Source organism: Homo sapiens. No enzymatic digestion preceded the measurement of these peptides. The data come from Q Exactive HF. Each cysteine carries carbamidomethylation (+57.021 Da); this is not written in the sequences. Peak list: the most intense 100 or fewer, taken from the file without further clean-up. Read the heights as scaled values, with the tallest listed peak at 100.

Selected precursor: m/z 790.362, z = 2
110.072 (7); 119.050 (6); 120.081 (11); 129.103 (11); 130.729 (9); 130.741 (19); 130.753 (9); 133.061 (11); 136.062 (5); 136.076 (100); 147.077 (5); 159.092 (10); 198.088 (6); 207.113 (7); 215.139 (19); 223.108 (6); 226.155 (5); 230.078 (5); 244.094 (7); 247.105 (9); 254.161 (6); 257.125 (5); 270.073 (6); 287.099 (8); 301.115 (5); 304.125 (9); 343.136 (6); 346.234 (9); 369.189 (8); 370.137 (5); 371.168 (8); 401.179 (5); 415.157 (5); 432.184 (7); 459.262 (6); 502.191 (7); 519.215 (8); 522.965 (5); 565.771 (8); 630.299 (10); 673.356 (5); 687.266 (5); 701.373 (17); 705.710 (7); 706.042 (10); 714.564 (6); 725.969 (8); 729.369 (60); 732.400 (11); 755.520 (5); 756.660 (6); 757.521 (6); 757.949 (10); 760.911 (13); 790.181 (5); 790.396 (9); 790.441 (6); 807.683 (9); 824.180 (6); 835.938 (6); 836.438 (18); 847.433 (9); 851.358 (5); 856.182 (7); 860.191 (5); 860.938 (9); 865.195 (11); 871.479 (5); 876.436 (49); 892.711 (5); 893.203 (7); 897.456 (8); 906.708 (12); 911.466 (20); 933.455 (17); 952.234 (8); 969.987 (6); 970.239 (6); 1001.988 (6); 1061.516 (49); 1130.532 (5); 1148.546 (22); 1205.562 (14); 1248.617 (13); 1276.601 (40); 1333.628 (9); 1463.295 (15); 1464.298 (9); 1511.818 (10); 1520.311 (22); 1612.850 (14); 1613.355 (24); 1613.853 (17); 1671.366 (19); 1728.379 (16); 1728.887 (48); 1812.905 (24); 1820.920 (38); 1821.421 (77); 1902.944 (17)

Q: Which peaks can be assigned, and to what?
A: y1 +N = 133.061, y2 +N = 247.105, y3 +G = 304.125, y5 +GA = 432.184, y6 +S = 519.215, y9 +FGQ = 851.358, b2 +RP = 254.161, b3 +D = 369.189, b5 +NF = 630.299, b6 +V = 729.369, b7 +F = 876.436, b8 +G = 933.455, b9 +Q = 1061.516, b10 +S = 1148.546, b11 +G = 1205.562, b12 +A = 1276.601, b13 +G = 1333.628, y2-NH3 = 230.078, y3-NH3 = 287.099, y5-NH3 = 415.157, y6-NH3 = 502.191, y8-NH3 = 687.266, b10-H2O = 1130.532, b10-H2O 2+ = 565.771, a6 = 701.373, a12 = 1248.617, imm F = 120.081

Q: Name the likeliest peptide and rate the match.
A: {"RPDNFVFGQSGAGNN": 0.90}

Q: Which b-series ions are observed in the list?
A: b2, b3, b5, b6, b7, b8, b9, b10, b11, b12 and b13.

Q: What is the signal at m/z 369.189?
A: m/z 369.189 = b3; the first 3 residues (RPD), charge 1+.

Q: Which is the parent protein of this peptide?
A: Tubulin beta-4A chain (TUBB4A, P04350), residues 86 to 100 (other genes whose proteins hold it: 4).